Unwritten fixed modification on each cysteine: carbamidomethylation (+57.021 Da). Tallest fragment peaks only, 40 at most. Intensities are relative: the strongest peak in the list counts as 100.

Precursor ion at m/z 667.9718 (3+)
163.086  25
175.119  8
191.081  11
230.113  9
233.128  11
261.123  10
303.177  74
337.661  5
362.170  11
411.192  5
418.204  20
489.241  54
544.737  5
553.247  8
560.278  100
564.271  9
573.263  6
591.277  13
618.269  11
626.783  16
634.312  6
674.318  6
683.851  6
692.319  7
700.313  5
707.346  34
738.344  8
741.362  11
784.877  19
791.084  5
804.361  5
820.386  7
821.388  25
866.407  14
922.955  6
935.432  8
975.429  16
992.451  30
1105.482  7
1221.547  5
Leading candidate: [Carbamyl]-FPYTTQTQGNNFAADQR
ID confidence: good
PTMs: carbamylation on the N-terminus; Calculated mass: 2000.8977 Da; Mass error: -2.0 ppm; Share of listed intensity explained: 72%; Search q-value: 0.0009; Source protein: C-phycocyanin alpha subunit (cpcA, Q54715); Position in protein: 63-79; Organism: Synechocystis sp.; Observed mass: 2000.894 Da; Residues the ladder does not order: P2-Q8
Peak annotations:
163.086  a1
175.119  y1
191.081  b1
230.113  int(TQ)
233.128  int(PY-CO)
261.123  int(PY)
303.177  y2
362.170  int(PYT)
418.204  y3
489.241  y4
560.278  y5
591.277  int(PYTTQ)
707.346  y6
804.361  y7-NH3
821.388  y7
935.432  y8
975.429  y9-NH3
992.451  y9

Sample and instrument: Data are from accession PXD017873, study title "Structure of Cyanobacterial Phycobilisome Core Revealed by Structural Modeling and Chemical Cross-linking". The analysed material came from Synechocystis sp. PCC 6803 substr. GT-S. The study aims to model the structure of the cyanobacterial phycobilisome core and its coupling to the photosystems. Isolated phycobilisome core preparations were cross-linked with an isotope-coded cross-linker, and the cross-links were identified by mass spectrometry. The cross-link restraints were combined with homology modeling. The sample: treatment: BS3 chemical cross-linking. Enzymatic digestion was performed using trypsin. Measurements were performed with Q Exactive HF as the instrument.